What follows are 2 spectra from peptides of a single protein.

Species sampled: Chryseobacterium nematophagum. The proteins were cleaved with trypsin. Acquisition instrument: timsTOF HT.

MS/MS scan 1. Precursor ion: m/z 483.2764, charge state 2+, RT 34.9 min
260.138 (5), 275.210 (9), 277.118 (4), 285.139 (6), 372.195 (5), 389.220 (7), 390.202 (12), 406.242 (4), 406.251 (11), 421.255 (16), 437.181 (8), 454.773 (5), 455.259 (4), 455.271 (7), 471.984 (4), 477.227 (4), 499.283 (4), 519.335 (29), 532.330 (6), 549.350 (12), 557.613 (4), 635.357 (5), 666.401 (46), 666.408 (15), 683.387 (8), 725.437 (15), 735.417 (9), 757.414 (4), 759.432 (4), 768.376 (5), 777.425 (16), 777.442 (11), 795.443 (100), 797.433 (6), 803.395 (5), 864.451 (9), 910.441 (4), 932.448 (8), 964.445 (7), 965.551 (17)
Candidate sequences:
1. GIEFLMKK (99%)
Ion assignments:
- 275.210: y2+
- 406.251: y3+
- 519.335: y4+
- 666.401: y5+
- 795.443: y6+
- 454.773: y7++
- 389.220: y3-NH3+
- 777.425: y6-H2O+
- 965.551: precursor+
- 277.118: internal EF
- 372.195: internal IEF-H2O
- 390.202: internal IEF

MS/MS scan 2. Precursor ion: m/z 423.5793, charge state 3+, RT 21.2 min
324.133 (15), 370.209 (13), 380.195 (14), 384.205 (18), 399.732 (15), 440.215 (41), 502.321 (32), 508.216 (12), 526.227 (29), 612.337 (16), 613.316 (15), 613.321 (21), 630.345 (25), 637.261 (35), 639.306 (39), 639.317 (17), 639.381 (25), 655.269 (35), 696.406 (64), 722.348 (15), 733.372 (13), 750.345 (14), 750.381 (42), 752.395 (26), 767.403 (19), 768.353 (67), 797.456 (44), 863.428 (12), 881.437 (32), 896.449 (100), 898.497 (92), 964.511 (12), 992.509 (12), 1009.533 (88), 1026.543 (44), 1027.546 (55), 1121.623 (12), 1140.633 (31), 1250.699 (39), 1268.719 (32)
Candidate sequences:
1. KLETTGHEIIK (99%)
Ion assignments:
- 502.321: y4+
- 639.381: y5+
- 696.406: y6+
- 797.456: y7+
- 898.497: y8+
- 1027.546: y9+
- 1140.633: y10+
- 630.345: b6+
- 767.403: b7+
- 384.205: b7++
- 896.449: b8+
- 1009.533: b9+
- 612.337: b6-H2O+
- 613.321: b6-NH3+
- 750.381: b7-NH3+
- 440.215: b8-NH3++
- 992.509: b9-NH3+
- 1268.719: precursor+
- 324.133: internal GHE
- 380.195: internal HEI

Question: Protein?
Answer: Dihydrolipoyl dehydrogenase (lpdA, A0A3M7TG06).

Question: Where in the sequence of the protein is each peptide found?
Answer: GIEFLMKK (95-102), KLETTGHEIIK (426-436).

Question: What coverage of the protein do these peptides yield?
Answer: They account for 19 of the protein's 462 residues (4%).